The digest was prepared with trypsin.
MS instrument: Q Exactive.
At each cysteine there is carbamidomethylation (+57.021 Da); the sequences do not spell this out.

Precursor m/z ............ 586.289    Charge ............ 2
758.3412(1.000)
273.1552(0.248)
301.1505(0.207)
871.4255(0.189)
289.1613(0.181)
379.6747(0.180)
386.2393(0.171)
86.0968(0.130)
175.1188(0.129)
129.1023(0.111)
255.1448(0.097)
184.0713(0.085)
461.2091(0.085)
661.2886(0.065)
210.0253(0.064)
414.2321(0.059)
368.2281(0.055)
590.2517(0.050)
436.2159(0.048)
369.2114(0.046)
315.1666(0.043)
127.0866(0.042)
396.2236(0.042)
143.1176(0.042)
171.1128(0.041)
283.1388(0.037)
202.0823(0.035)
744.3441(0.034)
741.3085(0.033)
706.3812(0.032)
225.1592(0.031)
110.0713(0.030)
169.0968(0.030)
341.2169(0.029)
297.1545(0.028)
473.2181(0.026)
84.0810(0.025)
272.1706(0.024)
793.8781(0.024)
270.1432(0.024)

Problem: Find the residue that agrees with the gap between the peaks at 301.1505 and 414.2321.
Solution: Gap 113.0816: leucine or isoleucine (L/I), residue mass 113.0841.

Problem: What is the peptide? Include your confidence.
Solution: GSGVLPAEGDGGR (secure, 99%)

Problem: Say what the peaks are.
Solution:
- 86.0968: immonium L/I
- 169.0968: int(PA)
- 175.1188: y1
- 184.0713: b3-H2O
- 202.0823: b3
- 273.1552: a4
- 283.1388: b4-H2O
- 289.1613: y3
- 301.1505: b4
- 379.6747: y8^2+
- 386.2393: a5
- 396.2236: b5-H2O
- 414.2321: b5
- 436.2159: y9^2+
- 461.2091: y5
- 590.2517: y6
- 661.2886: y7
- 741.3085: y8-NH3
- 758.3412: y8
- 871.4255: y9

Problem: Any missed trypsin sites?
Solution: No missed cleavages.

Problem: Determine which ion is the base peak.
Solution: mz=758.3412; ion=y8; description=the last 8 residues (PAEGDGGR), charge 1+